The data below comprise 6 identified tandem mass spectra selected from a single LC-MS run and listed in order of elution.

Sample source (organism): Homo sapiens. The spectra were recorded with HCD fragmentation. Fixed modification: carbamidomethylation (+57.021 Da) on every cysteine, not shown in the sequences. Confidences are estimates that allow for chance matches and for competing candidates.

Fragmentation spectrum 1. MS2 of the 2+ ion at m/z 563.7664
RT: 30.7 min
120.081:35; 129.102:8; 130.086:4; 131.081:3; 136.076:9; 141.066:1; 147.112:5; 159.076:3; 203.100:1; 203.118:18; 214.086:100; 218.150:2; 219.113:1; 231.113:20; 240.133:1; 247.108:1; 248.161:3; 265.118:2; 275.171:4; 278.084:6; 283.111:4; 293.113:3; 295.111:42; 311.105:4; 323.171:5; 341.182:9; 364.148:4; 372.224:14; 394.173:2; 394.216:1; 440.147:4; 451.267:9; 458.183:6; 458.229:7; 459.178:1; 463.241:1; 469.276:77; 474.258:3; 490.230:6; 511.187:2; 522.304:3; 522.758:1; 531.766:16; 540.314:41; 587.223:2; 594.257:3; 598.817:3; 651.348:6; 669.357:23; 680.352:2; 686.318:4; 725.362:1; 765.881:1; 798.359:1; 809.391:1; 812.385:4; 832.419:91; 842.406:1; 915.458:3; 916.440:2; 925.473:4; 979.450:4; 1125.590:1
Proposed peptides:
1) FM(+15.99)YEAPPGAK: near certain
Error: +1.6 ppm; Share of listed intensity explained: 69%
Peak labels: 832.419 = y8; 469.276 = y5; 295.111 = b2; 540.314 = y6; 120.081 = imm F; 669.357 = y7; 231.113 = b2-CH4SO; 531.766 = prec-CH4SO++; 372.224 = y4; 136.076 = imm Y; 129.102 = y1-H2O; 458.229 = y9-CH4SO++; 651.348 = y7-H2O; 490.230 = y9++; 147.112 = y1; 323.171 = int APPG; 364.148 = int YEA; 130.086 = y1-NH3; 311.105 = int M(+15.99)Y; 979.450 = y9; 440.147 = int M(+15.99)YE; 283.111 = int M(+15.99)Y-CO; 275.171 = y3; 293.113 = int YE; 915.458 = y9-CH4SO; 594.257 = b5-CH4SO; 218.150 = y2; 394.173 = b3-CH4SO; 265.118 = int YE-CO; 511.187 = int M(+15.99)YEA

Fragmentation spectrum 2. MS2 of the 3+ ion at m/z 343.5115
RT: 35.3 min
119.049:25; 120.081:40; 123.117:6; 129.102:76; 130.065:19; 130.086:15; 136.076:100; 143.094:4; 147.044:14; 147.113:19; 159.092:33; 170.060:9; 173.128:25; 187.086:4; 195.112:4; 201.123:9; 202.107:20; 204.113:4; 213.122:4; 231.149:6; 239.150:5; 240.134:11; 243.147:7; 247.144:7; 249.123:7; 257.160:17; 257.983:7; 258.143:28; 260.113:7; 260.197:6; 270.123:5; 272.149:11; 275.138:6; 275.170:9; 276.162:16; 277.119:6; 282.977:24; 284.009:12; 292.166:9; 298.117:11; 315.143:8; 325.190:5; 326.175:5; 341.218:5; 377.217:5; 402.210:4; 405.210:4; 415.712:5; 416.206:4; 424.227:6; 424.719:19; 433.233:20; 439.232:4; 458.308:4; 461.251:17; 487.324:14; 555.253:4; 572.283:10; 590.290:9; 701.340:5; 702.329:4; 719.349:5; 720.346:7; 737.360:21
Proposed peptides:
1) YKFEWQK: near certain
Error: -0.0 ppm; Share of listed intensity explained: 59%
Peak labels: 136.076 = imm Y; 129.102 = y1-H2O; 120.081 = imm F; 159.092 = imm W; 258.143 = y2-NH3; 737.360 = y5; 433.233 = y6++; 147.113 = y1; 424.719 = y6-NH3++; 461.251 = y3; 257.160 = y2-H2O; 130.086 = y1-NH3; 572.283 = y4-H2O; 590.290 = y4; 275.170 = y2; 292.166 = b2; 315.143 = int WQ; 249.123 = int FE-CO; 720.346 = y5-NH3; 275.138 = b2-NH3; 424.227 = y6-H2O++; 277.119 = int FE; 719.349 = y5-H2O; 405.210 = int KFE; 439.232 = b3

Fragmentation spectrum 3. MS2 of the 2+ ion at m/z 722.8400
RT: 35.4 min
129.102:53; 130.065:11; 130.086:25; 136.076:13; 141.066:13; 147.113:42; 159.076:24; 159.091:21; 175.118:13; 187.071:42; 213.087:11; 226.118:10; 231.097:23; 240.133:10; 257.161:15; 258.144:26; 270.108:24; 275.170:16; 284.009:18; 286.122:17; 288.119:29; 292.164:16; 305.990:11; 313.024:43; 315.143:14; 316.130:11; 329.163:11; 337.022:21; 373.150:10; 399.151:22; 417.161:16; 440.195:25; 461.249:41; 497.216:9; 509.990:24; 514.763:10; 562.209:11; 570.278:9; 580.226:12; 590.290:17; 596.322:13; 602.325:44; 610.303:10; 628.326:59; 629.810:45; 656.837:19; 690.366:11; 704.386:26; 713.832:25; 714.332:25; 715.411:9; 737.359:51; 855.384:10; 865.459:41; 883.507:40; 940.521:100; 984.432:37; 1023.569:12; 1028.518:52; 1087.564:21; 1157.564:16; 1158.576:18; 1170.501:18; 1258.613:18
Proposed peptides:
1) GETEYKFEWQK: near certain
Error: -1.1 ppm; Share of listed intensity explained: 60%
Peak labels: 129.102 = y1-H2O; 1028.518 = y7; 737.359 = y5; 629.810 = y9++; 147.113 = y1; 187.071 = b2; 865.459 = y6; 461.249 = y3; 984.432 = b8; 288.119 = b3; 258.144 = y2-NH3; 714.332 = prec-NH3++; 713.832 = prec-H2O++; 130.086 = y1-NH3; 159.076 = a2; 270.108 = b3-H2O; 231.097 = int ET; 399.151 = b4-H2O; 159.091 = imm W; 1158.576 = y8 isotope; 1258.613 = y9; 1170.501 = b9; 590.290 = y4; 292.164 = int YK; 1157.564 = y8; 275.170 = y2; 417.161 = b4; 257.161 = y2-H2O; 315.143 = int WQ; 136.076 = imm Y; 580.226 = b5; 213.087 = int ET-H2O; 562.209 = b5-H2O; 316.130 = int EW; 855.384 = b7; 514.763 = y7++; 570.278 = y8-H2O++

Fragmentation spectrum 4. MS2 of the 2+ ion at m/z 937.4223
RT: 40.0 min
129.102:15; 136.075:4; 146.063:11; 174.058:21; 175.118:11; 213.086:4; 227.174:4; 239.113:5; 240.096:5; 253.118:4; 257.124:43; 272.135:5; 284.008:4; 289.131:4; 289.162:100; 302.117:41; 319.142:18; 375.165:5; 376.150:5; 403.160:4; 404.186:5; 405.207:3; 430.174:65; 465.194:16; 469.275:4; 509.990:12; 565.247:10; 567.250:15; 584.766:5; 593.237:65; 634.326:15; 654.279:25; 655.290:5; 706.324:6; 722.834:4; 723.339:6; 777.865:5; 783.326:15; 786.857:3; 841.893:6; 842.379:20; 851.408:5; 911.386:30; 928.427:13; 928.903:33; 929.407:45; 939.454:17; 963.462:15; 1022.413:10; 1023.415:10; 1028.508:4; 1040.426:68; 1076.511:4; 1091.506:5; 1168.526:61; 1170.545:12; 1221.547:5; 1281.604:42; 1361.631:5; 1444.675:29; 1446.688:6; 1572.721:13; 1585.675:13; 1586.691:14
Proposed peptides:
1) (+42.01)-MQQYLKEQESYDNR: near certain
Error: -0.6 ppm; Share of listed intensity explained: 81%
Peak labels: 289.162 = y2; 1040.426 = y8; 593.237 = b4; 430.174 = b3; 1168.526 = y9; 929.407 = prec-NH3++ isotope; 257.124 = int QQ; 1281.604 = y10; 302.117 = b2; 928.903 = prec-NH3++; 911.386 = y7; 1444.675 = y11; 654.279 = y5; 174.058 = b1; 842.379 = y13-NH3++; 783.326 = y6; 963.462 = b7; 567.250 = y4; 1586.691 = b12 isotope; 1585.675 = b12; 928.427 = prec-H2O++; 1572.721 = y12; 146.063 = a1; 175.118 = y1; 1022.413 = y8-H2O; 1023.415 = y8-NH3; 706.324 = b5; 723.339 = y11++ isotope; 841.893 = y13-H2O++; 272.135 = y2-NH3; 777.865 = y12-H2O++; 584.766 = y9++; 1091.506 = b8; 404.186 = y3; 136.075 = imm Y; 722.834 = y11++; 786.857 = y12++

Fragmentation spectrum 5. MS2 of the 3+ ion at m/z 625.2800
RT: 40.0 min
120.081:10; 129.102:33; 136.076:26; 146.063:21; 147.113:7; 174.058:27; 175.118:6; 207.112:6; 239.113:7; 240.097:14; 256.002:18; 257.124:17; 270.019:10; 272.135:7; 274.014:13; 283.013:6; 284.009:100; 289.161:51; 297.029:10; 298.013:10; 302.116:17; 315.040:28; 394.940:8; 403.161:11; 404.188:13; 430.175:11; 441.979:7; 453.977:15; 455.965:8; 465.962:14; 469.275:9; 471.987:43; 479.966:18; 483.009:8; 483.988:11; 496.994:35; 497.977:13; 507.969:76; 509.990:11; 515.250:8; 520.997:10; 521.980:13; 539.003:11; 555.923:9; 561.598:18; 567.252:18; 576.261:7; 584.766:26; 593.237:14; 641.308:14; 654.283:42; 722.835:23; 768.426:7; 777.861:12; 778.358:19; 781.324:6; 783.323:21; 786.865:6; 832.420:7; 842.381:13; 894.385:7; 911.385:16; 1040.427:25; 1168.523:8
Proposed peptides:
1) (+42.01)-MQQYLKEQESYDNR: very likely
Error: -7.0 ppm; Share of listed intensity explained: 39%
Peak labels: 289.161 = y2; 654.283 = y5; 174.058 = b1; 584.766 = y9++; 136.076 = imm Y; 1040.427 = y8; 722.835 = y11++; 146.063 = a1; 783.323 = y6; 778.358 = y12-NH3++; 567.252 = y4; 302.116 = b2; 911.385 = y7; 593.237 = b4; 641.308 = y10++; 842.381 = y13-NH3++; 404.188 = y3; 777.861 = y12-H2O++; 430.175 = b3; 1168.523 = y9; 272.135 = y2-NH3; 786.865 = y12++; 175.118 = y1

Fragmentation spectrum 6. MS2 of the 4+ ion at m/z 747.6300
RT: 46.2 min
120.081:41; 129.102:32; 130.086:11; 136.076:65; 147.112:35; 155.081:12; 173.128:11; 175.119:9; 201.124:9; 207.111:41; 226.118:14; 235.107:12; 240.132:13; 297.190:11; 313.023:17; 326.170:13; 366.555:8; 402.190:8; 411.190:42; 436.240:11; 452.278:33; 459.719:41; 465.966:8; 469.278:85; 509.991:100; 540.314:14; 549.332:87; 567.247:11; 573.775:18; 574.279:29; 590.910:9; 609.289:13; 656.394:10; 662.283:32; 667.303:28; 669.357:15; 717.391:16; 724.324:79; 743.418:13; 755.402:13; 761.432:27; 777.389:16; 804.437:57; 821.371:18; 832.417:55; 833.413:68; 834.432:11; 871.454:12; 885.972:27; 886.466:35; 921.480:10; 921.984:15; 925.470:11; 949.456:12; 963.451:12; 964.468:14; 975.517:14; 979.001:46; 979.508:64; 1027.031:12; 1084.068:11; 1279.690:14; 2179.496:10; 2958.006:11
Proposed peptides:
1) ATHDLEGPPLDAYSIQGQHTISPLDLAK: very likely
Error: -4.3 ppm; Share of listed intensity explained: 45%
Peak labels: 724.324 = b7; 136.076 = imm Y; 979.508 = y18++ isotope; 804.437 = y15++; 979.001 = y18++; 411.190 = b8++; 459.719 = b9++; 886.466 = y16++ isotope; 147.112 = y1; 129.102 = y1-H2O; 667.303 = b6; 885.972 = y16++; 573.775 = b11++; 821.371 = b8; 921.984 = y17++ isotope; 1279.690 = y12; 743.418 = y7; 609.289 = b12++; 326.170 = int PLD; 755.402 = y21+++; 155.081 = b2-H2O; 1027.031 = y19-NH3++; 130.086 = y1-NH3; 1084.068 = y20++; 921.480 = y17++; 656.394 = y6; 201.124 = y2-NH3; 402.190 = b8-H2O++